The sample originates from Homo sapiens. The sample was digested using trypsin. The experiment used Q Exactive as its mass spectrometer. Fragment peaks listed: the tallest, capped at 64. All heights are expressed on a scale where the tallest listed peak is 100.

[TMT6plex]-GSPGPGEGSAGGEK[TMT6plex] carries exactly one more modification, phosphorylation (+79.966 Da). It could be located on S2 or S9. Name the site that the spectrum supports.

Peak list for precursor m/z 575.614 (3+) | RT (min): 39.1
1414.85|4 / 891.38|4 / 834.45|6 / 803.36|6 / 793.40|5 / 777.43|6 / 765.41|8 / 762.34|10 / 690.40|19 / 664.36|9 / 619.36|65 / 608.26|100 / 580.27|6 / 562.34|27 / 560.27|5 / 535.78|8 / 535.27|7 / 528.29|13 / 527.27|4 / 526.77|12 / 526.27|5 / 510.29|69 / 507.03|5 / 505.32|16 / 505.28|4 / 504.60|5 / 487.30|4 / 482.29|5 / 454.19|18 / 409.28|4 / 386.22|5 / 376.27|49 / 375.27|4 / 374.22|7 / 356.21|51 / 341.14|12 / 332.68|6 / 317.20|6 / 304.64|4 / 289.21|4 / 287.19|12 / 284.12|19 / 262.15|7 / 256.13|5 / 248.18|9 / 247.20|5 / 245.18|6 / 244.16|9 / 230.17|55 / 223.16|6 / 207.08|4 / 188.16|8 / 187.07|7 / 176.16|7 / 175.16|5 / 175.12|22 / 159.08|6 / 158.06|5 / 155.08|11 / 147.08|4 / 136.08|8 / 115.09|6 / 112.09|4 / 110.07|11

The modification resides on S2; written in full, [TMT6plex]-GS[Phospho]PGPGEGSAGGEK[TMT6plex]. Ion evidence (b2 at 454.19, b4 at 608.26 and b6 at 762.34) fits S2, not S9.

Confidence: 99%
Peak assignments:
ion	m/z
b4	608.26
b4-H3PO4	510.29
y4	619.36
tag ion	230.17
b2-H3PO4	356.21
y1	376.27
y3	562.34
internal-PGE	284.12
y5	690.40
b2	454.19
y2	505.32
internal-GPGE	341.14
b1	287.19
internal-PG	155.08
b6	762.34
b6-H3PO4	664.36
y2-H2O++	244.16
internal-GE	187.07
y6	777.43
a4	580.27
internal-SA	159.08
y7	834.45
b7-H3PO4	793.40
y2-H2O	487.30
b7	891.38